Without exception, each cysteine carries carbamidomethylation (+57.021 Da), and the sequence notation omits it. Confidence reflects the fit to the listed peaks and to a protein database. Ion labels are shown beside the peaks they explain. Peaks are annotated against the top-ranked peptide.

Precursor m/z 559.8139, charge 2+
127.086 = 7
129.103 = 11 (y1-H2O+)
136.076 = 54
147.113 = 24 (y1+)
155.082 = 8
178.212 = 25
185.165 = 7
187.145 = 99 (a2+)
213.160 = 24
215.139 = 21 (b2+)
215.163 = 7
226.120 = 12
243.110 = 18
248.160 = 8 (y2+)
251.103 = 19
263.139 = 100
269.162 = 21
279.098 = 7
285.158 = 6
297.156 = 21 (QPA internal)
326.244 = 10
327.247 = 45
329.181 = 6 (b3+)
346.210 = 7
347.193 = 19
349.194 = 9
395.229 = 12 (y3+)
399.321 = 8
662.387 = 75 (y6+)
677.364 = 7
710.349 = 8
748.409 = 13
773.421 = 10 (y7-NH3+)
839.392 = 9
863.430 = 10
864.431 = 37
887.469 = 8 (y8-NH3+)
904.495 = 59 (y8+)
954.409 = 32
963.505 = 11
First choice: TLNQPAVFTK
Match confidence: very strong, 99%
Mods: none
Chemical formula: C51H83N13O15
Monoisotopic mass: 1117.6132 Da
Error: +0.1 ppm
Intensity explained: 40%
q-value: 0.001
Protein match: Mediator of RNA polymerase II transcription subunit 12-like isoform X1 (LOC113492783, A0A7E5VDB2)
Location: 359-368
Observed mass: 1117.613 Da

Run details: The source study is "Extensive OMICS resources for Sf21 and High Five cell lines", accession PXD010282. The study's record names Spodoptera frugiperda and Trichoplusia ni. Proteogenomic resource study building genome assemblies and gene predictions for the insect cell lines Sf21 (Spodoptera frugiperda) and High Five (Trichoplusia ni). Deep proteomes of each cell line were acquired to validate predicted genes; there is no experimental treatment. Conditions of this sample: strain: High Five; material: cells; extract: tryptic peptides, high pH reversed-phase prefractionated; method: MaxQuant Andromeda peak list, HCD FTMS. Proteolytic enzyme: trypsin. The software merged each recognised isotope cluster into one peak at charge 1.